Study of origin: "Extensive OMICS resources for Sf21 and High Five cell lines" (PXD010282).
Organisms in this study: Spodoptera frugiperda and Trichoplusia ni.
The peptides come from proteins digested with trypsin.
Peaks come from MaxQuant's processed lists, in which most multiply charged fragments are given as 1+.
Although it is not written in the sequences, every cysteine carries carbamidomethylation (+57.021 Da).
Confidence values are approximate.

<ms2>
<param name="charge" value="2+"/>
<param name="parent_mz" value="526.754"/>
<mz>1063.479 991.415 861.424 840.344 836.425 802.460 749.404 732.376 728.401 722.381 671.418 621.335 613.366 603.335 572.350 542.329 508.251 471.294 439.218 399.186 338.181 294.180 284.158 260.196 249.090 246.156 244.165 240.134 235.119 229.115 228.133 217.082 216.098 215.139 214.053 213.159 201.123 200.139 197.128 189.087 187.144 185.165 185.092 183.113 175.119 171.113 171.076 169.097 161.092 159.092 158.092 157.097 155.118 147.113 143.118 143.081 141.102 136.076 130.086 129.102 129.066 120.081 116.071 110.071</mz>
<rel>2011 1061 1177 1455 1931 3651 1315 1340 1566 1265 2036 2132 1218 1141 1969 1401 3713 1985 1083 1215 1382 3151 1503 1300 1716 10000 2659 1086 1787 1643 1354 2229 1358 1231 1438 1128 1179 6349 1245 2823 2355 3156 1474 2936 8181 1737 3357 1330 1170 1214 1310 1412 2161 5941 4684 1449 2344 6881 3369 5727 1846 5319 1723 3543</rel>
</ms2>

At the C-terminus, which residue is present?
That is arginine (R).

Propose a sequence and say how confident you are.
  TDNTLFDAR, almost certain

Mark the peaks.
  246.156 y2
  175.119 y1
  120.081 imm F
  508.251 y4
  189.087 a2
  217.082 b2
  621.335 y5
  836.425 y7
  158.092 y1-NH3
  722.381 y6

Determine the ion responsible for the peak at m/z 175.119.
The m/z 175.119 peak is y1, meaning the last residue (R), charge 1+.

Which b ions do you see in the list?
b2.

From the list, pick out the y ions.
y1, y2, y4, y5, y6 and y7.

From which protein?
SFRICE_017943 (SFRICE_017943, A0A2H1VYR3, Spodoptera frugiperda), residues 465 to 473 (other genes whose proteins hold it: 1).